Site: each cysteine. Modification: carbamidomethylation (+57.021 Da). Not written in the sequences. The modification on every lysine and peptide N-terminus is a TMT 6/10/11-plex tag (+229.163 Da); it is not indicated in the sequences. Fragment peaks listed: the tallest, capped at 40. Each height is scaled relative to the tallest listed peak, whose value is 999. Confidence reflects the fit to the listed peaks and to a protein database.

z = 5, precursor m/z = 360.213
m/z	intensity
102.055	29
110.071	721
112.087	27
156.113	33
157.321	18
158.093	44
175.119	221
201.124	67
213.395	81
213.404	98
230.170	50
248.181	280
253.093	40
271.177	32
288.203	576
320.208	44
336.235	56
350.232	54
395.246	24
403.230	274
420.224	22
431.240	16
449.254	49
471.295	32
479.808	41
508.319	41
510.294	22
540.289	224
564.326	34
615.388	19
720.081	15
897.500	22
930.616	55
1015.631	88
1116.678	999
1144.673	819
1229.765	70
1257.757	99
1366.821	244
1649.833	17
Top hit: SGNLDKALDHLR (0.65) or SGNLDKALHDLR (0.25)
Two adjacent residues could be the other way round.
Peak identities, taking the likeliest candidate: 110.071 imm(H), 112.087 imm(R-17), 158.093 y1-17, 175.119 y1, 230.170 whole tag, 253.093 int(DH), 271.177 y2-17, 288.203 y2, 540.289 y4, 564.326 b7-17^2+, 1116.678 a7, 1144.673 b7, 1229.765 a8, 1257.757 b8

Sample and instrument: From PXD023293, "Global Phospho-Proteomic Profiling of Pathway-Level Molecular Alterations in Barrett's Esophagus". Derived from Homo sapiens. Sample details: material: esophageal biopsy; multiplexed: Barrett's esophagus, paired adjacent normal and non-Barrett's control biopsies. Protein cleavage by trypsin. Measurements were performed with Q Exactive HF-X as the instrument. These are deconvoluted peaks, so an ion of higher charge, the precursor included, can appear at its 1+ m/z.